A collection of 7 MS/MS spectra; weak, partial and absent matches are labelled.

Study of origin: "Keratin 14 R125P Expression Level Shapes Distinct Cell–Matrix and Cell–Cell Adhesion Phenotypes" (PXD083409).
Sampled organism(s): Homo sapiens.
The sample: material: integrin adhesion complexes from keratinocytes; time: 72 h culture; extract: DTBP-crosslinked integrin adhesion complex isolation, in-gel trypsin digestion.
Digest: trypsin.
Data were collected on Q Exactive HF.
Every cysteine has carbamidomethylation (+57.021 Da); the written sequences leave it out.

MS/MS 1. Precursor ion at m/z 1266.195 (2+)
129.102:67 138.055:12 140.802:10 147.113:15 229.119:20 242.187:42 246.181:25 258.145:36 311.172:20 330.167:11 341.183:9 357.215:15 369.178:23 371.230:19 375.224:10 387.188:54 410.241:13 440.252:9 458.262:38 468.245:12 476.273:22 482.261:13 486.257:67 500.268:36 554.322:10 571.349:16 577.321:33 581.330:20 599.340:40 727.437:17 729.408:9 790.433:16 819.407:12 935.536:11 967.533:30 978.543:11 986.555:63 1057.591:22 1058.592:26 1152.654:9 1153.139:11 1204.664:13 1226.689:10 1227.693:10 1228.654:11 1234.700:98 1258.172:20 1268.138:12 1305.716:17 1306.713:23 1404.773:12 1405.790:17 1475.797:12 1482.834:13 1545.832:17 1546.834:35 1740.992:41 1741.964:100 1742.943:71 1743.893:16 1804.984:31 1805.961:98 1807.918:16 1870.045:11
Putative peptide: VETGVLKPGM[Oxidation]VVTFAPVNVTTEVK (0.99)
Elemental formula: C114H191N27O35S
Monoisotopic mass: 2530.3717 Da
Intensity explained: 58%
Assigned peaks:
ion	m/z
y1+	147.113
y2+	246.181
y3+	375.224
y4+	476.273
y5+	577.321
y7+	790.433
y9+	986.555
y10+	1057.591
y11+	1204.664
y12+	1305.716
y13+	1404.773
b2+	229.119
b3+	330.167
b4+	387.188
b5+	486.257
b6+	599.340
b7+	727.437
b12+	1226.689
b15+	1545.832
b17+	1741.964
y1-H2O+	129.102
y3-H2O+	357.215
y4-H2O+	458.262
b4-H2O+	369.178
b5-H2O+	468.245
b6-H2O+	581.330
a6+	571.349
int(LK)	242.187
int(TGV)	258.145
int(PVN)	311.172
int(TGVL)	371.230
int(PVNV)	410.241
y10+ isotope	1058.592
b12+ isotope	1227.693
y12+ isotope	1306.713

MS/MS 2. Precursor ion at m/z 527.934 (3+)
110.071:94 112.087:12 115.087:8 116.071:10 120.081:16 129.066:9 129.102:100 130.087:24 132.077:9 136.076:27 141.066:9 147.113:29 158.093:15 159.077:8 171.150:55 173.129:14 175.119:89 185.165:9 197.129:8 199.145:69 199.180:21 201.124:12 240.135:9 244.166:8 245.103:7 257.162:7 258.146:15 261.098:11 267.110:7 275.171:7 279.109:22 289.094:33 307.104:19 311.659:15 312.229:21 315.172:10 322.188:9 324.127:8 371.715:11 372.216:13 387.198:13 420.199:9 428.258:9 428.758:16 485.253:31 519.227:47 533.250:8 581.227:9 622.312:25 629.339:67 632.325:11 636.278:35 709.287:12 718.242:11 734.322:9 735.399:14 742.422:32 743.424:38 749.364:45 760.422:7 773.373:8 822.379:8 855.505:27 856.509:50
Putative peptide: ADHEQQIKDLEQK (0.99)
Elemental formula: C66H108N20O25
Monoisotopic mass: 1580.7794 Da
Intensity explained: 30%
From protein: Mitotic spindle assembly checkpoint protein MAD1 (MAD1L1, Q9Y6D9)
Taxon: Homo sapiens
Assigned peaks:
ion	m/z
y1+	147.113
y2+	275.171
y5+	632.325
y6+	760.422
b3+	324.127
b5+	581.227
b6+	709.287
b7+	822.379
b9++	533.250
y1-H2O+	129.102
y1-NH3+	130.087
y2-H2O+	257.162
y2-NH3+	258.146
y6-H2O+	742.422
y6-H2O++	371.715
y7-H2O+	855.505
y7-H2O++	428.258
a2+	159.077
imm(H)	110.071

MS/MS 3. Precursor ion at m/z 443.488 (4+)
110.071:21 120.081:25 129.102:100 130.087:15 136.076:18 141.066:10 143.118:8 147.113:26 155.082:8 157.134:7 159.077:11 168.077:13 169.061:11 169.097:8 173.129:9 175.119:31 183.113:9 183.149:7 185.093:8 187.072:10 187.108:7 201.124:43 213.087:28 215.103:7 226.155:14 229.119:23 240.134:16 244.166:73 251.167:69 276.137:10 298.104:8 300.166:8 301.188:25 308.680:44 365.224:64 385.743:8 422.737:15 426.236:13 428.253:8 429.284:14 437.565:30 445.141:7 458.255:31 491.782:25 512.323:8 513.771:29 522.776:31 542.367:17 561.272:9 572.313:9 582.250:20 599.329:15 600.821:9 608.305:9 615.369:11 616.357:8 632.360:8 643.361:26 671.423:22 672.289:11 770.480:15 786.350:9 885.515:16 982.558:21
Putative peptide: VEGEM[Oxidation]KVPDVEIKGPK (0.99)
Elemental formula: C77H131N19O26S
Monoisotopic mass: 1769.9233 Da
Intensity explained: 35%
From protein: Neuroblast differentiation-associated protein AHNAK (AHNAK, Q09666)
Taxon: Homo sapiens
Assigned peaks:
ion	m/z
y1+	147.113
y2+	244.166
y3+	301.188
y4+	429.284
y5+	542.367
y7+	770.480
y7++	385.743
y8+	885.515
y9+	982.558
y9++	491.782
b2+	229.119
y1-H2O+	129.102
y1-NH3+	130.087
y2-H2O+	226.155
a2+	201.124
int(EIKG)	428.253

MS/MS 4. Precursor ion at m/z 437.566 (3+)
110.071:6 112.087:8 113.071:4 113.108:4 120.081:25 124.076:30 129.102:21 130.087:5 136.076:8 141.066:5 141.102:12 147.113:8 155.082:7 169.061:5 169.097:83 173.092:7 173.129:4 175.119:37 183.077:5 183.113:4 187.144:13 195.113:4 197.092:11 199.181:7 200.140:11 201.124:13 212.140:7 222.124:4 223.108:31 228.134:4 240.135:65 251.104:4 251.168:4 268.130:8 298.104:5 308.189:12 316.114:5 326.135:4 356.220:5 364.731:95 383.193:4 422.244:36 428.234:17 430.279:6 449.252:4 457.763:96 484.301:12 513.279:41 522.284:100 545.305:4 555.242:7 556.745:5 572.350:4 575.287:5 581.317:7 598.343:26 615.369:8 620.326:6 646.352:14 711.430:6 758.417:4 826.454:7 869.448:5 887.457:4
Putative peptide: [Gln->pyro-Glu]-QGVEADINGLRR (0.99)
Elemental formula: C54H91N19O19
Monoisotopic mass: 1309.6739 Da
Intensity explained: 59%
Assigned peaks:
ion	m/z
y1+	175.119
y4++	251.168
y5+	615.369
y5++	308.189
y6++	364.731
y7++	422.244
y8++	457.763
y9++	522.284
b2+	169.061
b3+	268.130
y4-NH3+	484.301
y5-NH3+	598.343
y6-NH3+	711.430
y6-NH3++	356.220
y7-NH3+	826.454
y8-NH3++	449.252
y9-H2O++	513.279
b3-NH3+	251.104
a2+	141.066
a3+	240.135
int(IN-CO)	200.140
int(IN)	228.134
int(EAD-H2O)	298.104
int(EAD)	316.114
imm(R-NH3)	112.087

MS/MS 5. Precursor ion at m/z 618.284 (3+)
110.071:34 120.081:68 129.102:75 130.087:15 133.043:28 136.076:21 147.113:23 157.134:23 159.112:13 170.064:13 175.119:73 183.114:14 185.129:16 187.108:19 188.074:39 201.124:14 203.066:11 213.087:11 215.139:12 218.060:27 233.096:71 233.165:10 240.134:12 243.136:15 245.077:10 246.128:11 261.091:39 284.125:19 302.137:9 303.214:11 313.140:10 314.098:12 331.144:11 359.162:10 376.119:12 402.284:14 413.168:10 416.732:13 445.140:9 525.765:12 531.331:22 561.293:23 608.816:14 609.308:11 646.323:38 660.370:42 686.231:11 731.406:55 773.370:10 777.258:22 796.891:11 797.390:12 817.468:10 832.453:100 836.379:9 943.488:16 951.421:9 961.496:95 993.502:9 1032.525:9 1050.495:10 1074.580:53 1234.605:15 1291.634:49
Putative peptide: MEDSVGCLETAEEVKR (0.99)
Elemental formula: C74H125N21O30S2
Monoisotopic mass: 1851.8343 Da
Intensity explained: 61%
From protein: Myosin-9 (MYH9, P35579)
Taxon: Homo sapiens
Assigned peaks:
ion	m/z
y1+	175.119
y2+	303.214
y3+	402.284
y4+	531.331
y5+	660.370
y6+	731.406
y7+	832.453
y7++	416.732
y8+	961.496
y9+	1074.580
y10+	1234.605
y11+	1291.634
y11++	646.323
y14++	796.891
b2+	261.091
b3+	376.119
y8-H2O+	943.488
b4-H2O+	445.140
a2+	233.096
int(SV-CO)	159.112
int(SV)	187.108
int(DS)	203.066
int(LE-CO)	215.139
int(GC)	218.060
int(LE)	243.136
int(ED)	245.077
int(DSV-H2O)	284.125
int(DSV)	302.137
int(GCL)	331.144
imm(C(cam))	133.043
y14++ isotope	797.390

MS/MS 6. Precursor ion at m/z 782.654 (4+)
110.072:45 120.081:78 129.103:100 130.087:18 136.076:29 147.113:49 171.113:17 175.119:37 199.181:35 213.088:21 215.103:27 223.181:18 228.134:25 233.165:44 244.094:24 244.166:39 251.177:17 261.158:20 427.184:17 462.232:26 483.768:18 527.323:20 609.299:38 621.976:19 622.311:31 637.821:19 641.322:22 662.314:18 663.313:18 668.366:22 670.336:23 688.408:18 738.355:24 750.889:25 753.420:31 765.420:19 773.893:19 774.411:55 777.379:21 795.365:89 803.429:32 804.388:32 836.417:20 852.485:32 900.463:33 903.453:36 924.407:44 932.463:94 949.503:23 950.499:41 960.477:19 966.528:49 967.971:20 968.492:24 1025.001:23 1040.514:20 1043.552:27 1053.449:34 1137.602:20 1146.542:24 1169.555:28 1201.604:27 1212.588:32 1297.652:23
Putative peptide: VDIKAPEVNLNAPDVDVHGPDWNLKM[Oxidation]PK (0.90)
Elemental formula: C139H219N37O43S
Monoisotopic mass: 3126.5808 Da
Intensity explained: 38%
From protein: Neuroblast differentiation-associated protein AHNAK (AHNAK, Q09666)
Taxon: Homo sapiens
Assigned peaks:
ion	m/z
y1+	147.113
y2+	244.166
y10+	1201.604
y16++	932.463
y16+++	621.976
y17++	967.971
y18++	1025.001
b2+	215.103
b5+	527.323
b7+	753.420
b8+	852.485
b9+	966.528
b9++	483.768
y1-H2O+	129.103
y1-NH3+	130.087
y10-CH4SO+	1137.602
y16-CH4SO++	900.463
b9-NH3+	949.503
int(PDVD)	427.184
int(PDVDVH)	663.313
imm(H)	110.072
y16+++ isotope	622.311

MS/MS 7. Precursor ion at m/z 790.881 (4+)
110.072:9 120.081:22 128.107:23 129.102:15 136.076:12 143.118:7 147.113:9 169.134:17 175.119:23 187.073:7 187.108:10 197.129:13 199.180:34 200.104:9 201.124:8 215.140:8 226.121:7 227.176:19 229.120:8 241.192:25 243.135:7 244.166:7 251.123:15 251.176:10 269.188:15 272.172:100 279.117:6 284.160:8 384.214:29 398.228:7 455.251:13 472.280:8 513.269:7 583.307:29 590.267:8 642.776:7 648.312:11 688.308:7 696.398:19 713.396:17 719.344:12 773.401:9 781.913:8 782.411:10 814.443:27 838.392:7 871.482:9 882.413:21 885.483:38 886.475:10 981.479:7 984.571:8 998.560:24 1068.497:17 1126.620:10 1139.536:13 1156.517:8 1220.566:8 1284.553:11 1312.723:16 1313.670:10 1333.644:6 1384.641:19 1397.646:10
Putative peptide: LLEM[Oxidation]NLMHAPQVADAILGNQM[Oxidation]FTHYDR (0.30); or LLEMNLM[Oxidation]HAPQVADAILGNQM[Oxidation]FTHYDR (0.30)
Positional isomers that this scan does not fully resolve.
Assigned peaks (best match):
ion	m/z
y1+	175.119
y4+	590.267
y6+	838.392
y10+	1284.553
y10++	642.776
y11+	1397.646
b2+	227.176
a2+	199.180
imm(H)	110.072
imm(F)	120.081
imm(Y)	136.076